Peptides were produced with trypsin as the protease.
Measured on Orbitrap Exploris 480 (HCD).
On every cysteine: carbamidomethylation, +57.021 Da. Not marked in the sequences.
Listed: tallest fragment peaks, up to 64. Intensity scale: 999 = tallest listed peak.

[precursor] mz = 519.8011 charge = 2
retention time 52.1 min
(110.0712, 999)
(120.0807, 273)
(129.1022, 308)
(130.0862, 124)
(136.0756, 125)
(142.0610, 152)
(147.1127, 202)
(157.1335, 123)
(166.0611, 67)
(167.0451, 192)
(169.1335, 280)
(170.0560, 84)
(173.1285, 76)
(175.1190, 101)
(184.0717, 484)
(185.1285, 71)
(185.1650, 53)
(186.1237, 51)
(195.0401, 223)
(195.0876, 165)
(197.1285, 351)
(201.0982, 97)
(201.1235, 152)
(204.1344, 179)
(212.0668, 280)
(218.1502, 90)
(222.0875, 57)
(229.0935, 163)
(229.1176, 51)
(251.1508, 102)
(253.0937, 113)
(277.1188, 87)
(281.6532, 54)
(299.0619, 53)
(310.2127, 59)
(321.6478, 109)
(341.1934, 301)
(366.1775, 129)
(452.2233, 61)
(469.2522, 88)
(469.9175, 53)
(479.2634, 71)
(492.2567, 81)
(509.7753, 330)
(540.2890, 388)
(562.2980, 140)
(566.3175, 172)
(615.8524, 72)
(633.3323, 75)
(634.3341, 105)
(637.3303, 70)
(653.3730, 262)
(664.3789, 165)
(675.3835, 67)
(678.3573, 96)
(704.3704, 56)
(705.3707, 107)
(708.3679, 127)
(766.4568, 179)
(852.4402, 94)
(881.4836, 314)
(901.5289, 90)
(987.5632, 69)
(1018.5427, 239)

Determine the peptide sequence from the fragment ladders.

The precursor m/z of 519.8011 at charge 2+ translates to a neutral mass of 1037.588 Da.

y fragments, read from the C-terminus, starting with one water and one proton (19.018):
y1 147.1127: +128.0949 = K
y2 218.1502: +71.0375 = A
y? 901.5289: +683.3787 = a stretch that the mass alone does not identify
MH+ - last y ion: 137.07 = H

With a proton (1.007) as the starting point, the b ladder from the N-terminus reads:
b2 195.0876: +194.0803 = a gap that may be G + H (this step gives no order)
b? 637.3303: +442.2427 = a stretch that the mass alone does not identify
b? 708.3679: +71.0376 = A
From the final b ion to the whole peptide (MH+ minus water): 312.22 = maybe R + R

From b 195.0876, y 901.5289 and the neutral mass: 57.01 = G
From b 708.3679, y 218.1502 and the neutral mass: 113.08 = L/I

The steps fix HG<442.2427>ALAK, where a mass stands for residues that they leave open. Leu and Ile weigh the same, so both are written L.

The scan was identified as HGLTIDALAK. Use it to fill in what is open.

LTID accounts for the 442.2427 gap (calc. 442.243).
Calculated mass 1037.587 Da; observed 1037.588 Da.

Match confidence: 0.99
Assignments:
110.0712 → imm(H)
129.1022 → y1-H2O
147.1127 → y1
195.0876 → b2
201.1235 → y2-NH3
708.3679 → b7
130.0862 → y1-NH3
901.5289 → y9
218.1502 → y2
637.3303 → b6